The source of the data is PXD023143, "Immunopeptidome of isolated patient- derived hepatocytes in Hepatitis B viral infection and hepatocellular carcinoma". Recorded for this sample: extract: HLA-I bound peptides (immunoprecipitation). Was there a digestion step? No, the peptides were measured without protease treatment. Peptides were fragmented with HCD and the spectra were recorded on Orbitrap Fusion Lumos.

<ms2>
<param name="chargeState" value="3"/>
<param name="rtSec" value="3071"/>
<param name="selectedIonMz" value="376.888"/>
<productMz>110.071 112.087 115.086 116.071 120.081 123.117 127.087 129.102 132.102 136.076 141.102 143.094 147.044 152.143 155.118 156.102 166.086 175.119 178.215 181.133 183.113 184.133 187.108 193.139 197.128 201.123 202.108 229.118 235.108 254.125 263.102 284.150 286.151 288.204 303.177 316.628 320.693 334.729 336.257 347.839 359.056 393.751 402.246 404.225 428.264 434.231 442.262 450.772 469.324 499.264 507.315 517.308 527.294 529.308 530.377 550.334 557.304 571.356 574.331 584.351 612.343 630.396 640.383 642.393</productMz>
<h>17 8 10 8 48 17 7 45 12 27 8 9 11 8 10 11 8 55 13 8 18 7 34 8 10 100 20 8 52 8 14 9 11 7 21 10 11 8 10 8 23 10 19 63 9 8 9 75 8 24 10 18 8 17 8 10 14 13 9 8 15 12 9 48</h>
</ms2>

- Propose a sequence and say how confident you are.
  DLNRLITQR
Chance of being right: 99%
Alternatives: none close

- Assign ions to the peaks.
  112.087 [immonium R-NH3] | 175.119 [y1] | 201.123 [a2] | 229.118 [b2] | 286.151 [y2-NH3] | 303.177 [y2] | 393.751 [y6 2+] | 404.225 [y3] | 442.262 [y7-NH3 2+] | 450.772 [y7 2+] | 499.264 [b4] | 507.315 [y8 2+] | 517.308 [y4] | 584.351 [a5] | 612.343 [b5] | 630.396 [y5]

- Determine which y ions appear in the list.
  y1, y2, y3, y4, y5, y6, y7 and y8.

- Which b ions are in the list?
  b2, b4 and b5.

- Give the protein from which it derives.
  Cytoplasmic FMR1-interacting protein 1 (CYFIP1, Q7L576), residues 763 to 771; the same sequence is also encoded elsewhere (other genes: 1).

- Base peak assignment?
  The ion a2 accounts for m/z 201.123: the first 2 residues (DL), charge 1+, minus CO.